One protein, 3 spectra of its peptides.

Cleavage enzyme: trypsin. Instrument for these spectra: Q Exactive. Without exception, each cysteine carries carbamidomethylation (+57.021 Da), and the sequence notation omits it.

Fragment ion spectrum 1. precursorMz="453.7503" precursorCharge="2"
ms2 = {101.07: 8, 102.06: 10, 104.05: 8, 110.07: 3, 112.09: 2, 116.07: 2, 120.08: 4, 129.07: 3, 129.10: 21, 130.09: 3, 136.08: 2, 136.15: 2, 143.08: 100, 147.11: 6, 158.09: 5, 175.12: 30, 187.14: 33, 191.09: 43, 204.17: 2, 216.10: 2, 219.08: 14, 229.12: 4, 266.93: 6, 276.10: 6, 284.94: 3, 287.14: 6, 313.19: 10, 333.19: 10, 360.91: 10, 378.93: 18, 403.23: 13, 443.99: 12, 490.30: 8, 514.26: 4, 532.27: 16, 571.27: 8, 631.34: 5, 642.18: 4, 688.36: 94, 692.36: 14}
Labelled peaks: 187.14 (a2); 175.12 (y1); 692.36 (y6); 403.23 (y7^2); 490.30 (y4); 631.34 (b6); 158.09 (y1-NH3); 112.09 (imm R-NH3)
Likeliest peptide: TISDITTR (0.98)

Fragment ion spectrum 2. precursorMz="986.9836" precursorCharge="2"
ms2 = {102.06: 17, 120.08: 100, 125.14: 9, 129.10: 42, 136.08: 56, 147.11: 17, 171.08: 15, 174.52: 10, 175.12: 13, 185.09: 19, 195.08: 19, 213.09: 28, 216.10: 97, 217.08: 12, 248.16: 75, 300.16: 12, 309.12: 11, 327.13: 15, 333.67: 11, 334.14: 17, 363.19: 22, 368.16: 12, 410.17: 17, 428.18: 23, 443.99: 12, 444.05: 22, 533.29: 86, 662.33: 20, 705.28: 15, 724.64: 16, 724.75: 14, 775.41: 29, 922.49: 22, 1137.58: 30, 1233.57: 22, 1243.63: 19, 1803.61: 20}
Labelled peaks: 120.08 (imm F); 216.10 (TN internal); 533.29 (y5); 248.16 (y2); 136.08 (imm Y); 129.10 (y1-H2O); 1137.58 (y10); 775.41 (y7); 213.09 (b2-H2O); 428.18 (b4-H2O); 922.49 (y8); 363.19 (y3); 662.33 (y6); 147.11 (y1); 102.06 (a1); 705.28 (b6-H2O); 327.13 (b3-H2O); 217.08 (DT internal); 300.16 (LEG internal)
Likeliest peptide: ETNTNYLNTFLEGLDTK (0.99)

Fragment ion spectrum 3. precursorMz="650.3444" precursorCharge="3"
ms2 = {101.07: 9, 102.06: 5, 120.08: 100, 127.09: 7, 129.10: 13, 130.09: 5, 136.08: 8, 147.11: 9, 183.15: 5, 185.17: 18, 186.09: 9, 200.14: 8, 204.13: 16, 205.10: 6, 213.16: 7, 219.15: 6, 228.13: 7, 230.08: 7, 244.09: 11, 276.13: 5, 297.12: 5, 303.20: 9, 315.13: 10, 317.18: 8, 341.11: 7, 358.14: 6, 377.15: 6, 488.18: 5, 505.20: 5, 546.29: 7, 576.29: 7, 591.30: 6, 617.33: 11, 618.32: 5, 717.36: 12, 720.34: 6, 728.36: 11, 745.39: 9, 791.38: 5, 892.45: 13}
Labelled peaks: 120.08 (imm F); 185.17 (a2); 204.13 (y2); 892.45 (y8); 129.10 (y1-H2O); 717.36 (b6); 617.33 (y6); 728.36 (y7-NH3); 244.09 (QD internal); 315.13 (ANE internal); 303.20 (y3); 147.11 (y1); 101.07 (imm Q); 745.39 (y7); 186.09 (AN internal); 200.14 (IN-CO internal); 230.08 (DN internal); 546.29 (y5); 228.13 (IN internal); 213.16 (b2); 377.15 (DNF internal); 358.14 (QDN internal); 130.09 (y1-NH3); 505.20 (QDNF internal); 276.13 (FQ internal); 297.12 (ANE-H2O internal); 102.06 (imm E)
Likeliest peptide: VIQDNFINIFQANEVGK (0.99)

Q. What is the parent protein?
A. Methyl-accepting transducer domain-containing protein (HMPREF9195_01856, A0AA87NRM8, Treponema medium).

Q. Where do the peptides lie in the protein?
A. ETNTNYLNTFLEGLDTK (506-522), VIQDNFINIFQANEVGK (553-569), TISDITTR (578-585).

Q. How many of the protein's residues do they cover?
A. Coverage 5% (42/798 residues).